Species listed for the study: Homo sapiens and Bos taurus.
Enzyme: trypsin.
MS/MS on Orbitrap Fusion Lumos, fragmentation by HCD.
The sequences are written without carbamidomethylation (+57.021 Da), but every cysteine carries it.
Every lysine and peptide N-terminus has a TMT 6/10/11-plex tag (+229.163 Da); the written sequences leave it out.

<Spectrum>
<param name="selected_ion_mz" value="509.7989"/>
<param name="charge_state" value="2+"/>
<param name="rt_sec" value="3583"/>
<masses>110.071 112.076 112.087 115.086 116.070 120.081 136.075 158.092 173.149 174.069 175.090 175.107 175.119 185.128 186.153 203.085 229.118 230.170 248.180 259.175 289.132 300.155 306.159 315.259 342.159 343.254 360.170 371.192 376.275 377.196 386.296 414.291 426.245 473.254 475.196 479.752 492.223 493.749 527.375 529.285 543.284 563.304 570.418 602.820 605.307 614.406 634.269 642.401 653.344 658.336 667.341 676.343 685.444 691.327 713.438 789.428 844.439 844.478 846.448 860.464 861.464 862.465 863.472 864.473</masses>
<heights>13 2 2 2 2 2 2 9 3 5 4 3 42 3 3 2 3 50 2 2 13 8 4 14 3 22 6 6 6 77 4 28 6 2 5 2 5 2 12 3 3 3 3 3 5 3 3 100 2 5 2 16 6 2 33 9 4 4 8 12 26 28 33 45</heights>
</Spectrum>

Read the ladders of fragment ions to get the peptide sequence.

Since the precursor at m/z 509.7989 has charge 2+, its neutral mass is 1017.583 Da.

Take water plus a proton (19.018) as the start and read the y series from the C-terminus:
y1 175.119: +156.101 = R
y2 306.159: +131.040 = M
y3 377.196: +71.037 = A
y4 492.223: +115.027 = D
y5 605.307: +113.084 = L/I
y6 676.343: +71.036 = A
From the final y ion to the full peptide (MH+): 342.25 = L/I with the terminal +229.16

From a start of one proton (1.007), the b ions read from the N-terminal end:
b1 343.254: +342.247 = L/I with the terminal +229.16
b2 414.291: +71.037 = A
b3 527.375: +113.084 = L/I
b4 642.401: +115.026 = D
b5 713.438: +71.037 = A
b6 844.478: +131.040 = M
Mass difference, last b ion to MH+ minus H2O: 156.10 = R

Peptide matched to the spectrum: LALDAMR, computed mass 1017.584 Da. Telling L from I takes more than these masses.

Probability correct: 0.99
Peak labels:
immonium R-NH3	112.087
y1-NH3+	158.092
int AM-CO	175.090
y1+	175.119
int AL	185.128
int AM	203.085
int LD	229.118
whole tag	230.170
y2-NH3+	289.132
int ALD	300.155
y2+	306.159
a1+	315.259
b1+	343.254
y3-NH3+	360.170
int ALDA	371.192
y3+	377.196
a2+	386.296
b2+	414.291
y4-NH3+	475.196
y4+	492.223
b3+	527.375
y5+	605.307
a4+	614.406
b4+	642.401
y6-H2O+	658.336
y6+	676.343
a5+	685.444
b5+	713.438
b6+	844.478